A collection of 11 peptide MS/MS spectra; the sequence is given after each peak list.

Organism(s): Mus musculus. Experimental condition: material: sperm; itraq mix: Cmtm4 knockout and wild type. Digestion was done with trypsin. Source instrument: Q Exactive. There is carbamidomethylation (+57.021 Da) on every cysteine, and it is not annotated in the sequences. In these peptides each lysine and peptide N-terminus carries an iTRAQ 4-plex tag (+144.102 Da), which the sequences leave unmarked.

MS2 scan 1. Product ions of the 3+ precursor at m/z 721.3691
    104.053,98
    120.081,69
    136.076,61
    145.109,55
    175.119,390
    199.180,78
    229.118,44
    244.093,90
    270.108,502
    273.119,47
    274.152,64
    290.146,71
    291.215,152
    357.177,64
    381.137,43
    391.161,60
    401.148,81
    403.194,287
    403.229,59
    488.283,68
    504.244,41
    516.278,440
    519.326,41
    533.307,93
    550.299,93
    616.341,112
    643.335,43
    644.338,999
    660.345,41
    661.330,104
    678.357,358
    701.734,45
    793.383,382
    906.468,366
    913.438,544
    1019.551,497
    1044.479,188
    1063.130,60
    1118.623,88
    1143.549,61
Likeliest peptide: EEIQPGDMVIIDQFIDR, 0.99
PTMs: only the fixed ones
Precursor error: +0.4 ppm
Matched intensity: 91%
Bonds covered: 14 of 16
Neutral mass: 2161.085 Da
What each peak is: 104.053 imm. M, 120.081 imm. F, 145.109 cleaved tag, 175.119 y1, 229.118 internal-ID, 244.093 internal-DQ, 270.108 internal-PGD, 273.119 y2-NH3, 274.152 b1, 290.146 y2, 357.177 internal-IDQ, 391.161 internal-DQF, 401.148 internal-PGDM, 403.194 b2, 403.229 y3, 488.283 a3, 504.244 internal-IDQF, 516.278 b3, 550.299 y4, 616.341 a4, 644.338 b4, 660.345 y5-H2O, 661.330 y5-NH3, 678.357 y5, 793.383 y6, 906.468 y7, 913.438 b7, 1019.551 y8, 1044.479 b8, 1118.623 y9, 1143.549 b9

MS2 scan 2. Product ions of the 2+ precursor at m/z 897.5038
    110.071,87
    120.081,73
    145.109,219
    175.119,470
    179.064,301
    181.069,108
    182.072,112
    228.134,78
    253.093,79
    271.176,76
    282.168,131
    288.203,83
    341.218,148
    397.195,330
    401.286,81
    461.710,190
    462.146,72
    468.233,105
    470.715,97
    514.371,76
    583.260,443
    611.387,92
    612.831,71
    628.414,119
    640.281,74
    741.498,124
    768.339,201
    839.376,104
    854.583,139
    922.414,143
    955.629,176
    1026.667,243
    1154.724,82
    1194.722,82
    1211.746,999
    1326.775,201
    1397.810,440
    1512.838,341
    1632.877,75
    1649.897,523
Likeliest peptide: HDADGQATLLNLLLR, 0.99
PTMs: only the fixed ones
Precursor error: +0.7 ppm
Matched intensity: 81%
Bonds covered: 14 of 14
Neutral mass: 1792.993 Da
What each peak is: 110.071 imm. H, 145.109 cleaved tag, 175.119 y1, 228.134 internal-LN, 271.176 y2-NH3, 282.168 b1, 288.203 y2, 341.218 internal-LLN, 397.195 b2, 401.286 y3, 461.710 b8-H2O++, 468.233 b3, 470.715 b8++, 514.371 y4, 583.260 b4, 611.387 y5-NH3, 628.414 y5, 640.281 b5, 741.498 y6, 768.339 b6, 839.376 b7, 854.583 y7, 922.414 b8-H2O, 955.629 y8, 1026.667 y9, 1154.724 y10, 1194.722 y11-NH3, 1211.746 y11, 1326.775 y12, 1397.810 y13, 1512.838 y14

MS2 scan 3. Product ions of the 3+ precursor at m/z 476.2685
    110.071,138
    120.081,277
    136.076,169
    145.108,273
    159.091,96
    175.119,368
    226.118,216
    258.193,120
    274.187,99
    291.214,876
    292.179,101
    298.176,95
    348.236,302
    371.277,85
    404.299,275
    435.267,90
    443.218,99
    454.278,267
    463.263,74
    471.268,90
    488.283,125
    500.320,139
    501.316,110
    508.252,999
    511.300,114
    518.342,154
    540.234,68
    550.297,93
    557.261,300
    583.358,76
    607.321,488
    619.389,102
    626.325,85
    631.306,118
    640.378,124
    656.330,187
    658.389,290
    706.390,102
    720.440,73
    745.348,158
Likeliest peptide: LLETGLVNMHR, 0.99
PTMs: only the fixed ones
Precursor error: -3.3 ppm
Matched intensity: 28%
Bonds covered: 8 of 10
Neutral mass: 1425.784 Da
What each peak is: 110.071 imm. H, 145.108 cleaved tag, 175.119 y1, 258.193 b1, 371.277 b2, 443.218 y3, 500.320 b3, 540.234 y4-NH3, 557.261 y4, 583.358 b4-H2O, 640.378 b5-H2O, 656.330 y5, 658.389 b5

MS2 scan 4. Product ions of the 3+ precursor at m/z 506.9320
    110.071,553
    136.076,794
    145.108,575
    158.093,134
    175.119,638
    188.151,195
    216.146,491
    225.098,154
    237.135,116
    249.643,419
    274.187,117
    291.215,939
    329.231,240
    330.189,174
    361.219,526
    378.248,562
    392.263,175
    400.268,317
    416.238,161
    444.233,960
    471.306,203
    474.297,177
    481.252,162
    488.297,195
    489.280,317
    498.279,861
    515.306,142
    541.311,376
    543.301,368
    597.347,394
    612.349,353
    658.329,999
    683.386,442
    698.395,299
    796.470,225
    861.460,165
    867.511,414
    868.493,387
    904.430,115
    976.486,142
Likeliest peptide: ANNVDYTVHSVR, 0.99
PTMs: only the fixed ones
Precursor error: +2.2 ppm
Matched intensity: 64%
Bonds covered: 11 of 11
Neutral mass: 1517.774 Da
What each peak is: 110.071 imm. H, 136.076 imm. Y, 145.108 cleaved tag, 158.093 y1-NH3, 175.119 y1, 188.151 a1, 216.146 b1, 225.098 internal-HS, 237.135 internal-VH, 249.643 y4++, 274.187 y2, 330.189 b2, 361.219 y3, 416.238 a3, 444.233 b3, 481.252 y4-NH3, 498.279 y4, 515.306 a4, 543.301 b4, 597.347 y5, 658.329 b5, 698.395 y6, 861.460 y7, 904.430 b7-H2O, 976.486 y8

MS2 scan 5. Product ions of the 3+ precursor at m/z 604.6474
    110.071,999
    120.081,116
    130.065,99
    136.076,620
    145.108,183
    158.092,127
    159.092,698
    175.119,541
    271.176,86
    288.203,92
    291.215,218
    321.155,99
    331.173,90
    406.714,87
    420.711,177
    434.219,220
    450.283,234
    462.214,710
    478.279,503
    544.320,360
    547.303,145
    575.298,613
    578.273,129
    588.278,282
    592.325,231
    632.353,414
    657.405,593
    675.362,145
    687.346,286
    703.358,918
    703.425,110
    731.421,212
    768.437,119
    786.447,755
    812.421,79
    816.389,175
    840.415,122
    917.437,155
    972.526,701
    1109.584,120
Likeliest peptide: EGMLQHWELGQALR, 0.99
PTMs: only the fixed ones
Precursor error: -3.7 ppm
Matched intensity: 69%
Bonds covered: 10 of 13
Neutral mass: 1810.920 Da
What each peak is: 110.071 imm. H, 145.108 cleaved tag, 158.092 y1-NH3, 159.092 imm. W, 175.119 y1, 271.176 y2-NH3, 288.203 y2, 331.173 b2, 420.711 b6++, 434.219 a3, 462.214 b3, 544.320 y5, 547.303 a4, 575.298 b4, 578.273 b8++, 657.405 y6, 675.362 a5, 703.358 b5, 768.437 y7-H2O, 786.447 y7, 812.421 a6, 840.415 b6, 972.526 y8, 1109.584 y9

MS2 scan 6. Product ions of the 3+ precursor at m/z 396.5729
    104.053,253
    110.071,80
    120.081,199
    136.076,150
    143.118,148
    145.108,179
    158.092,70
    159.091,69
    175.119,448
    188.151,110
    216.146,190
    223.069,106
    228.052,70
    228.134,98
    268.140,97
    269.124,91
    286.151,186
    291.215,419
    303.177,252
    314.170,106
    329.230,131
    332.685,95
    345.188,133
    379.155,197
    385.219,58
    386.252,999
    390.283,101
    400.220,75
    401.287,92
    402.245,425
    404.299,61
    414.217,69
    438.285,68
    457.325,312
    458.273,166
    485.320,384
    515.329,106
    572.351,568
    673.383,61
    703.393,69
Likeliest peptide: ALGVMGLVQR, 0.99
PTMs: only the fixed ones
Precursor error: -0.8 ppm
Matched intensity: 65%
Bonds covered: 9 of 9
Neutral mass: 1186.697 Da
What each peak is: 104.053 imm. M, 145.108 cleaved tag, 158.092 y1-NH3, 175.119 y1, 188.151 a1, 216.146 b1, 228.134 internal-VQ, 286.151 y2-NH3, 303.177 y2, 329.230 b2, 385.219 y3-NH3, 386.252 b3, 402.245 y3, 457.325 a4, 485.320 b4, 515.329 y4, 572.351 y5, 673.383 b6, 703.393 y6

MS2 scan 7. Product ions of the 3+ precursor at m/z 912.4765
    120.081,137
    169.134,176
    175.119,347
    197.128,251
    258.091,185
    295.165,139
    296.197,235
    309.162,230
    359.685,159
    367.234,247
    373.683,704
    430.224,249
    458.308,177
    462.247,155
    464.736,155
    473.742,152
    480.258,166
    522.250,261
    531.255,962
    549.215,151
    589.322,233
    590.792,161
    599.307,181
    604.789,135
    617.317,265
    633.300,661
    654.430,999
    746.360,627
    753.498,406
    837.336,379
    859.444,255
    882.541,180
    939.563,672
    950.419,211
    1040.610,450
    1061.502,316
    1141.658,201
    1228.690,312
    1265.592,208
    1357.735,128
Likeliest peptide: TFSHELSDFGLESTTGEVPVVAIR, 0.90
PTMs: only the fixed ones
Precursor error: +5.2 ppm
Matched intensity: 89%
Bonds covered: 18 of 23
Neutral mass: 2734.408 Da
What each peak is: 120.081 imm. F, 169.134 internal-VP-CO, 175.119 y1, 197.128 internal-VP, 296.197 internal-VPV, 309.162 b4++, 367.234 internal-PVVA, 373.683 b5++, 430.224 b6++, 458.308 y4, 462.247 b3-H2O, 464.736 b7-H2O++, 473.742 b7++, 480.258 b3, 522.250 b8-H2O++, 531.255 b8++, 589.322 a4, 599.307 b4-H2O, 604.789 b9++, 617.317 b4, 633.300 b10++, 654.430 y6, 746.360 b5, 753.498 y7, 859.444 b6, 882.541 y8, 939.563 y9, 1040.610 y10, 1061.502 b8, 1141.658 y11, 1228.690 y12, 1265.592 b10, 1357.735 y13

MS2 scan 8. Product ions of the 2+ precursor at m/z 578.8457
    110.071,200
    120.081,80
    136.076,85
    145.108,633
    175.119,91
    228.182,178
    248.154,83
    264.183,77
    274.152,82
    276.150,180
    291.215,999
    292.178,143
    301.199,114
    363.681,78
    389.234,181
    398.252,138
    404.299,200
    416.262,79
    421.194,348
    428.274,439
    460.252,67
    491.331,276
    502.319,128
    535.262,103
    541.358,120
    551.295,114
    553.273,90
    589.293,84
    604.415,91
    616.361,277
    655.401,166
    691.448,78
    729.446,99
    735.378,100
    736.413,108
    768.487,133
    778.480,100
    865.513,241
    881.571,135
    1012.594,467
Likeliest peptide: FSSSLSIK, 0.99
PTMs: only the fixed ones
Precursor error: +2.2 ppm
Matched intensity: 43%
Bonds covered: 7 of 7
Neutral mass: 1155.677 Da
What each peak is: 120.081 imm. F, 145.108 cleaved tag, 264.183 a1, 291.215 y1, 292.178 b1, 404.299 y2, 491.331 y3, 535.262 b4-H2O, 553.273 b4, 604.415 y4, 691.448 y5, 735.378 b6-H2O, 778.480 y6, 865.513 y7

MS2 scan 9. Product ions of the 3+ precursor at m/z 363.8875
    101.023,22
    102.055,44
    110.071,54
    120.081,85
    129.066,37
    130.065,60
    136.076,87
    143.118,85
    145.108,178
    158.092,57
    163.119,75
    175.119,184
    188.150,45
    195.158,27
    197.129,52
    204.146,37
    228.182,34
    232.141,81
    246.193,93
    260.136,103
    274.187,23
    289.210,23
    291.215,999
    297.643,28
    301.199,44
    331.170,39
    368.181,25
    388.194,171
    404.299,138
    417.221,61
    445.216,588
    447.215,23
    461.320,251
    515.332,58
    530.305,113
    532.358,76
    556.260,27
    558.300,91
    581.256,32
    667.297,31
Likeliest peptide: DAGGIAGLK, 0.99
PTMs: only the fixed ones
Precursor error: -2.4 ppm
Matched intensity: 70%
Bonds covered: 8 of 8
Neutral mass: 1088.641 Da
What each peak is: 129.066 internal-AG, 145.108 cleaved tag, 232.141 a1, 260.136 b1, 274.187 y1-NH3, 291.215 y1, 331.170 b2, 388.194 b3, 404.299 y2, 417.221 a4, 445.216 b4, 461.320 y3, 515.332 y4-NH3, 530.305 a5, 532.358 y4, 558.300 b5

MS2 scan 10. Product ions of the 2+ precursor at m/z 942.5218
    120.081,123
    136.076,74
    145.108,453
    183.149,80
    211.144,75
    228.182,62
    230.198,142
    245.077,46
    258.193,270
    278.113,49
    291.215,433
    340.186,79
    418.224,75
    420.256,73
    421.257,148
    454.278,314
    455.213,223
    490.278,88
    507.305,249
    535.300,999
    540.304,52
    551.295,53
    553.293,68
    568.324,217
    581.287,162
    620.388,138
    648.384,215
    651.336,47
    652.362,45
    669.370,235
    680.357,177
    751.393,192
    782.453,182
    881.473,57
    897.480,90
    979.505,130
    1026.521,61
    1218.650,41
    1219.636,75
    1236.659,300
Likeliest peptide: IYNIPLEDLTNYK, 0.99
PTMs: only the fixed ones
Precursor error: +0.3 ppm
Matched intensity: 80%
Bonds covered: 11 of 12
Neutral mass: 1883.029 Da
What each peak is: 136.076 imm. Y, 145.108 cleaved tag, 183.149 internal-IP-CO, 211.144 internal-IP, 230.198 a1, 245.077 internal-ED, 258.193 b1, 278.113 internal-YN, 291.215 y1, 340.186 internal-PLE, 421.257 b2, 454.278 y2, 455.213 internal-PLED, 507.305 a3, 535.300 b3, 551.295 y3-NH3, 568.324 y3, 620.388 a4, 648.384 b4, 669.370 y4, 782.453 y5, 897.480 y6, 1026.521 y7, 1218.650 y9-H2O, 1219.636 y9-NH3, 1236.659 y9

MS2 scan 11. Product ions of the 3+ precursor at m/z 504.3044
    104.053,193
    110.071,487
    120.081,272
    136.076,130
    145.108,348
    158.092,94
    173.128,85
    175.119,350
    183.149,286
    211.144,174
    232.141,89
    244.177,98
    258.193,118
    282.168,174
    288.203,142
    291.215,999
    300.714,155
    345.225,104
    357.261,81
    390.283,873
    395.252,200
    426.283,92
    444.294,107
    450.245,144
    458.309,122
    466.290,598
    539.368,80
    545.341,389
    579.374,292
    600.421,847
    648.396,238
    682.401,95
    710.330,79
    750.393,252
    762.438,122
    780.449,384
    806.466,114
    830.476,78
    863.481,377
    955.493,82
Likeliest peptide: HLAISNMPLVK, 0.99
PTMs: only the fixed ones
Precursor error: -2.1 ppm
Matched intensity: 64%
Bonds covered: 8 of 10
Neutral mass: 1509.891 Da
What each peak is: 104.053 imm. M, 110.071 imm. H, 145.108 cleaved tag, 183.149 internal-PL-CO, 211.144 internal-PL, 282.168 b1, 291.215 y1, 300.714 y4++, 390.283 y2, 395.252 b2, 466.290 b3, 579.374 b4, 600.421 y4, 648.396 b5-H2O, 762.438 b6-H2O, 780.449 b6